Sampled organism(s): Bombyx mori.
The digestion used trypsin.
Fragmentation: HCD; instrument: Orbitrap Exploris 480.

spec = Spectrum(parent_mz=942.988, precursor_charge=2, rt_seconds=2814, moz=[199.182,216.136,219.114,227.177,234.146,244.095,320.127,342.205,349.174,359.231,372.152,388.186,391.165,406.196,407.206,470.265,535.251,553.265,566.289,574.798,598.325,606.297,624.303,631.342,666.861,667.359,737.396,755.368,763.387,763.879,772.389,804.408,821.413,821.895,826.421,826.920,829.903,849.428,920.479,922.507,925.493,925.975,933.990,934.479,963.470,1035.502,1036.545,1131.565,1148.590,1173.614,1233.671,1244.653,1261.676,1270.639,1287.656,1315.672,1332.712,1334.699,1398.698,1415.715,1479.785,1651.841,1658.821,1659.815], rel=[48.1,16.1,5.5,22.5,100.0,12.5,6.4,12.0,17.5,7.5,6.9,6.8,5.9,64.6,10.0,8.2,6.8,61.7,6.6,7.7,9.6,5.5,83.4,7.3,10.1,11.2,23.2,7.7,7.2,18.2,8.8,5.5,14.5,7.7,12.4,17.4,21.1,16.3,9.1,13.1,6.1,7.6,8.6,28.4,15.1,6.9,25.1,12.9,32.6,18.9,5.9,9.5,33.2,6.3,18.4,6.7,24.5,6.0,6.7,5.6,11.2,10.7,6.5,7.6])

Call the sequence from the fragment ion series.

The neutral mass of the precursor (m/z 942.988, 2+) is 1883.961 Da.

y series | from C-terminus | start H2O + H+ (19.018):
y2 234.146: +215.128 = possibly K + S (order not shown)
y3 349.174: +115.028 = D
y4 406.196: +57.022 = G
y5 553.265: +147.069 = F
y6 624.303: +71.038 = A
y7 737.396: +113.093 = L/I
y8 922.507: +185.111 = K(+57.02)
y9 1036.545: +114.038 = N
y10 1173.614: +137.069 = H
y11 1287.656: +114.042 = N
y12 1415.715: +128.059 = Q
The last y ion falls 469.25 short of MH+, which corresponds to an unassigned stretch

b ladder from the N-terminus, baseline proton = 1.007:
b2 227.177: +226.170 = possibly L/I + L/I
b3 342.205: +115.028 = D
b4 470.265: +128.060 = Q
b5 598.325: +128.060 = Q
b7 849.428: +251.103 = possibly H + N (order not shown)
b8 963.470: +114.042 = N
b9 1148.590: +185.120 = K(+57.02)
b10 1261.676: +113.086 = L/I
b11 1332.712: +71.036 = A
b12 1479.785: +147.073 = F
b14 1651.841: +172.056 = possibly D + G (order not shown)
From the final b ion to the full peptide (MH+, water subtracted): 215.12 = possibly K + S (order not shown)

What the steps support is [226.170 Da]DQQNHNK(+57.02)LAFGD[215.128 Da]; they leave the rest open. L is written for L/I.

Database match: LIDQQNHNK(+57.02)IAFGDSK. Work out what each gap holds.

226.170 Da is LI, whose residues add up to 226.168.
215.128 Da is SK, whose residues add up to 215.127.
The whole peptide comes to 1883.949 Da, against 1883.961 measured.

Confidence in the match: 90%
Peaks accounted for: a2 (199.182), y2-H2O (216.136), AF internal (219.114), b2 (227.177), y2 (234.146), DQ internal (244.095), FGD internal (320.127), b3 (342.205), y3 (349.174), DQQ internal (372.152), y4-H2O (388.186), AFGD internal (391.165), y4 (406.196), b4 (470.265), y5-H2O (535.251), y5 (553.265), b9-NH3++ (566.289), b9++ (574.798), b5 (598.325), y6-H2O (606.297), y6 (624.303), b10++ (631.342), b11++ (666.861), b11++ M+1 (667.359), y7 (737.396), y13-H2O++ (763.387), y13-NH3++ (763.879), y13++ (772.389), b14++ (826.421), b14++ M+1 (826.920), y14++ (829.903), b7 (849.428), y8 (922.507), parent-H2O++ (933.990), parent-NH3++ (934.479), b8 (963.470), y9 (1036.545), b9-NH3 (1131.565), b9 (1148.590), y10 (1173.614), b10-NH3 (1244.653), b10 (1261.676), y11 (1287.656), b11 (1332.712), y12-NH3 (1398.698), y12 (1415.715), b12 (1479.785), b14 (1651.841)